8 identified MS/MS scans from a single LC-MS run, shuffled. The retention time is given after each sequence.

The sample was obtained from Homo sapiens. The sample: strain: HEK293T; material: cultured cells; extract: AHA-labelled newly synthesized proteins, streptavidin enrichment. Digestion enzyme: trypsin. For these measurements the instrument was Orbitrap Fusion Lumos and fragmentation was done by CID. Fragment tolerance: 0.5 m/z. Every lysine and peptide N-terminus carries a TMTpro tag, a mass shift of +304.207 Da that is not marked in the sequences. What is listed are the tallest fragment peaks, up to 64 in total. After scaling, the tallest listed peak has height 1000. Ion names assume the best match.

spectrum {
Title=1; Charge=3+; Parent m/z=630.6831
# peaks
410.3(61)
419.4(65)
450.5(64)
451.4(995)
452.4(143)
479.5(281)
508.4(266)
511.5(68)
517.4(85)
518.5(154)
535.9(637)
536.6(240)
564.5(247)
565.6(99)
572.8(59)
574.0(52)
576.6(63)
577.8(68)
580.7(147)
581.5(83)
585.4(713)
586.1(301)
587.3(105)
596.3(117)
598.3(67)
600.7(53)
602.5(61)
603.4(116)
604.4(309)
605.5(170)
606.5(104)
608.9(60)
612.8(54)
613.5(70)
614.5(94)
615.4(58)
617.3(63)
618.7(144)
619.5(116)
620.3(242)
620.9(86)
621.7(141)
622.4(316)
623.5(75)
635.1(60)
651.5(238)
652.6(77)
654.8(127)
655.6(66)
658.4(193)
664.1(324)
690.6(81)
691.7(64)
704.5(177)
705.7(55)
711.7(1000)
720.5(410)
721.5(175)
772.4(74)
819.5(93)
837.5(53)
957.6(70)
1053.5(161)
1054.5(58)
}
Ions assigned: {"419.4": "y4^2", "451.4": "y1", "452.4": "y1 M+1", "518.5": "b6-H2O^2", "536.6": "y6^2", "564.5": "y2", "565.6": "y2 M+1", "586.1": "y7^2", "620.3": "b7^2", "651.5": "y3", "652.6": "y3 M+1", "654.8": "b8-H2O^2", "664.1": "b8^2", "711.7": "b9-H2O^2", "720.5": "b9^2 or b3", "819.5": "b4", "1053.5": "b6", "1054.5": "b6 M+1"}
Assignment: WNDVSFWSIK
Probability: 0.99
RT (min): 86.9

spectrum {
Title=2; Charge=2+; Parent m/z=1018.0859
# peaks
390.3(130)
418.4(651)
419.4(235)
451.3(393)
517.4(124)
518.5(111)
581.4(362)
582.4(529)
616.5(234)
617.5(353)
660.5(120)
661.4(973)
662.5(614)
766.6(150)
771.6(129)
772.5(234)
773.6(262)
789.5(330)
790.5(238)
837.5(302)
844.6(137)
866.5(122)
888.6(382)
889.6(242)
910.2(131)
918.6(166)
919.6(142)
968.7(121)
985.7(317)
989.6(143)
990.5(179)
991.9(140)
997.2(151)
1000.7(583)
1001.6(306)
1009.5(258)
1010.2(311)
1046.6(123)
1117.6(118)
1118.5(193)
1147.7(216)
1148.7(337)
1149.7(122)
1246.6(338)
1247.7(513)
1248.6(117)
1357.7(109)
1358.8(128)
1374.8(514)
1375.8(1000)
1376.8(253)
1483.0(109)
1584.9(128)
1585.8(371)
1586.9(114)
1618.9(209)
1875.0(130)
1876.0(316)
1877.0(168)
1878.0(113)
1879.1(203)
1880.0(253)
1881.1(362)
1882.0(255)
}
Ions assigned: {"390.3": "a1", "418.4": "b1", "419.4": "b1 M+1", "451.3": "y1", "661.4": "y3 or b3", "771.6": "y4-H2O", "772.5": "y4-NH3 or b4-NH3", "789.5": "y4 or b4", "888.6": "b5", "889.6": "b5 M+1", "918.6": "y5", "989.6": "b6", "1046.6": "y6", "1117.6": "b7", "1147.7": "y7", "1246.6": "y8 or b8", "1357.7": "b9-NH3", "1374.8": "y9", "1584.9": "b11"}
Assignment: LNEQVTQEQPLK
Probability: 0.99
RT (min): 16.6

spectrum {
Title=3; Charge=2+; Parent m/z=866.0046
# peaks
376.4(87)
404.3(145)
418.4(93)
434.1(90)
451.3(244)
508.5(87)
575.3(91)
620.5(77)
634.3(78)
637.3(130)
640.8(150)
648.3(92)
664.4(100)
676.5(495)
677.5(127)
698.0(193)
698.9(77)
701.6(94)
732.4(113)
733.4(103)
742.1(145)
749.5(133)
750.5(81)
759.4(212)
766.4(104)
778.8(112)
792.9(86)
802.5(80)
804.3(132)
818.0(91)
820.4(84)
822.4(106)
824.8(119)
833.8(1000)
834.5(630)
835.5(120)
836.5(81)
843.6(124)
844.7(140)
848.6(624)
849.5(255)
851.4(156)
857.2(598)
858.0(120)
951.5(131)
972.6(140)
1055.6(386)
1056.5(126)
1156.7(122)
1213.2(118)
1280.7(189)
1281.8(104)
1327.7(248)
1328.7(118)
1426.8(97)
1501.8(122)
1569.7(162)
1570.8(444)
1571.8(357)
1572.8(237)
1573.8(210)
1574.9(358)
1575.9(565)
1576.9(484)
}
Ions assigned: {"376.4": "a1", "404.3": "b1", "451.3": "y1", "508.5": "y2", "575.3": "b4", "664.4": "y12^2", "676.5": "y4", "677.5": "y4 M+1", "759.4": "b6", "857.2": "parent-H2O^2", "972.6": "y7", "1055.6": "b9", "1056.5": "b9 M+1", "1156.7": "y9", "1280.7": "b12", "1281.8": "b12 M+1", "1327.7": "y12", "1328.7": "y12 M+1"}
Assignment: VGGGPSPAQPAGK
Probability: 0.99
RT (min): 6.3

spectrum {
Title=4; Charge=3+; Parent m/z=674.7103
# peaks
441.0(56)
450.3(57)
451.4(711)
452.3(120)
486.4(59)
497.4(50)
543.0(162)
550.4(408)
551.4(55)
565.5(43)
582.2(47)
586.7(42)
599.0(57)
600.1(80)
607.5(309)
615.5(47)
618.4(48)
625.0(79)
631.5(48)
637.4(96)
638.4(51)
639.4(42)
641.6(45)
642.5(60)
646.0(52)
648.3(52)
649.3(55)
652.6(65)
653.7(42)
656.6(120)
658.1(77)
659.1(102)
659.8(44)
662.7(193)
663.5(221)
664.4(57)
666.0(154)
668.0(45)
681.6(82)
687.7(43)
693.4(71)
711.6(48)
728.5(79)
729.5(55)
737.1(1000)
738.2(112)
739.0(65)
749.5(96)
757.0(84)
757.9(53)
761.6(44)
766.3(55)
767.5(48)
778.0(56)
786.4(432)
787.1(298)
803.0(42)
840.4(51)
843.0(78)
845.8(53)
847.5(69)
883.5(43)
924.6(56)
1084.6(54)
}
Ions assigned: {"451.4": "y1", "543.0": "b6^2", "550.4": "y2", "551.4": "y2 M+1", "607.5": "b7^2", "615.5": "b2", "662.7": "b8-H2O^2", "663.5": "y3-H2O", "681.6": "y3", "728.5": "b3", "737.1": "b9^2", "786.4": "b10^2 or y10^2", "1084.6": "b6"}
Assignment: FYLENLEQMVK
Probability: 0.99
RT (min): 108.6

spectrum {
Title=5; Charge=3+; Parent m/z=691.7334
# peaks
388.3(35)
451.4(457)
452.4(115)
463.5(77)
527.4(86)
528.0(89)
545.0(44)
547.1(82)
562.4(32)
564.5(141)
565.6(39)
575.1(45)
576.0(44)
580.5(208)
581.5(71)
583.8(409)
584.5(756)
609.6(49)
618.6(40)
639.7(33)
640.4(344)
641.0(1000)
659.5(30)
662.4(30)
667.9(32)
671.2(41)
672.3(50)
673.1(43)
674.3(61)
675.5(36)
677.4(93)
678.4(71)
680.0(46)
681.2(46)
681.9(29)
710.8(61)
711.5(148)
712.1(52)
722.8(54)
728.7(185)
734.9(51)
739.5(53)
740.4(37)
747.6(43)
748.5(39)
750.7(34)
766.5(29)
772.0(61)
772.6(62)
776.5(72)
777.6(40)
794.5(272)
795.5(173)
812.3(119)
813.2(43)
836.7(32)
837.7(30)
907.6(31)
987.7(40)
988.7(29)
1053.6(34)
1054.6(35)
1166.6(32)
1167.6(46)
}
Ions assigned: {"451.4": "y1", "452.4": "y1 M+1", "527.4": "b6^2", "562.4": "y2-H2O", "564.5": "a3", "580.5": "y2", "581.5": "y2 M+1", "583.8": "b7^2", "640.4": "b8^2", "667.9": "y8^2", "677.4": "y3-H2O", "711.5": "a4", "739.5": "b4", "794.5": "y4", "795.5": "y4 M+1", "812.3": "b11^2", "1053.6": "b6", "1166.6": "b7"}
Assignment: LSSFWQLIVDEK
Probability: 0.99
RT (min): 146.8

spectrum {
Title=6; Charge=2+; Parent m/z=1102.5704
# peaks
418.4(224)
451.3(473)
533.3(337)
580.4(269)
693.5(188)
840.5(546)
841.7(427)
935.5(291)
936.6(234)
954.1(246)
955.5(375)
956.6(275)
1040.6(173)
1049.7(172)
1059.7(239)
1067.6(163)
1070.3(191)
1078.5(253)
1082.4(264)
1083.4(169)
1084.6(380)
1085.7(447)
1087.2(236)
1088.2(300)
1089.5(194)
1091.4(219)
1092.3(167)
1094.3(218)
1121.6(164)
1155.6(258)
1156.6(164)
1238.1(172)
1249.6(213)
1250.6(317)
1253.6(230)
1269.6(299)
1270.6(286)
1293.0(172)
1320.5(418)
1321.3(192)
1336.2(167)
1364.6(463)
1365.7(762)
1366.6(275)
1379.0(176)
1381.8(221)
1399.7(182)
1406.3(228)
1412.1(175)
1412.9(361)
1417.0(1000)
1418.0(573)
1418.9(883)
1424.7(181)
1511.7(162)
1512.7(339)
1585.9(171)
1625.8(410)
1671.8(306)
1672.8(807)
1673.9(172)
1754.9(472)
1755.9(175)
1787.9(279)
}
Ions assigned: {"418.4": "b1", "451.3": "y1", "533.3": "b2", "580.4": "y2", "693.5": "y3", "840.5": "y4", "935.5": "b5", "955.5": "y5", "956.6": "y5 M+1", "1067.6": "y6-NH3", "1084.6": "y6", "1155.6": "y7", "1156.6": "y7 M+1", "1249.6": "b8", "1269.6": "y8", "1270.6": "y8 M+1", "1364.6": "b9", "1381.8": "y9-NH3", "1511.7": "b10", "1671.8": "y11"}
Assignment: IDSWENAEDFLEK
Probability: 0.99
RT (min): 85.7

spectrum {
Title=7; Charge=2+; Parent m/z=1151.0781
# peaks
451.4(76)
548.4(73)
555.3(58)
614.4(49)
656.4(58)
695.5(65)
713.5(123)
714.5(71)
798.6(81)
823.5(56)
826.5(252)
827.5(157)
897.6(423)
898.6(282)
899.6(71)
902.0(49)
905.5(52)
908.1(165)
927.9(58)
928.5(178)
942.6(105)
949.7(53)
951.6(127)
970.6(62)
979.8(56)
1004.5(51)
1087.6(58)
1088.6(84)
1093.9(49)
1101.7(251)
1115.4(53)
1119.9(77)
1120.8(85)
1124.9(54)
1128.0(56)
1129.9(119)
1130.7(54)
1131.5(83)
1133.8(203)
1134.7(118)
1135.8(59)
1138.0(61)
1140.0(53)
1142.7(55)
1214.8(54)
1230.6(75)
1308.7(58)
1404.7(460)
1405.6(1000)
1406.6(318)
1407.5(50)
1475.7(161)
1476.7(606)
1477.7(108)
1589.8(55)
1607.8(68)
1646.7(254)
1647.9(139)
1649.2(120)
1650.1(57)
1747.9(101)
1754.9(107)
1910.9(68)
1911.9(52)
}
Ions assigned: {"451.4": "y3", "548.4": "y4", "555.3": "b2", "656.4": "b3", "713.5": "b4", "714.5": "b4 M+1", "798.6": "a5", "823.5": "y6", "826.5": "b5", "827.5": "b5 M+1", "897.6": "b6", "898.6": "b6 M+1", "1087.6": "y8", "1214.8": "b9", "1404.7": "y11", "1475.7": "y12", "1589.8": "b12-NH3"}
Assignment: SYTGLAPGYTYQFPEFR
Probability: 0.99
RT (min): 71.2

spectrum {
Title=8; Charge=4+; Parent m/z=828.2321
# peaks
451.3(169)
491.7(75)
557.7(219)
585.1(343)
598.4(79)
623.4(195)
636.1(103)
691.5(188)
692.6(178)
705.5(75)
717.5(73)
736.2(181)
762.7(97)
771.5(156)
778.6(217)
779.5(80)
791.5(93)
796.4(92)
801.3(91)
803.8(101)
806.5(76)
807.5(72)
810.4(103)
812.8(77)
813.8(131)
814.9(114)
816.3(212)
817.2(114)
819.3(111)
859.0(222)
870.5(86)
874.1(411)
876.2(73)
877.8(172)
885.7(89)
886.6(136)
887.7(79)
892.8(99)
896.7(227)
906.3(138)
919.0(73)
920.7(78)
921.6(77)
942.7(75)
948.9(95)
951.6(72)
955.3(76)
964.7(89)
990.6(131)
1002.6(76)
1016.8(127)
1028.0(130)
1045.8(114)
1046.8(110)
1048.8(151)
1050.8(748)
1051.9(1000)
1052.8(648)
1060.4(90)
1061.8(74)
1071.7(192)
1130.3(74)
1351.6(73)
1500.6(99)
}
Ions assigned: {"585.1": "y7^2", "623.4": "y5", "636.1": "b6^2", "691.5": "b4", "771.5": "b9^2", "874.1": "y18^3", "876.2": "y13-H2O^2", "877.8": "b11^2", "920.7": "y14^2", "955.3": "y15-H2O^2", "1002.6": "b20^3", "1071.7": "b15^2"}
Assignment: AVTDKFLSAIVSSVDKIPYGMR
Probability: 0.99
RT (min): 146.7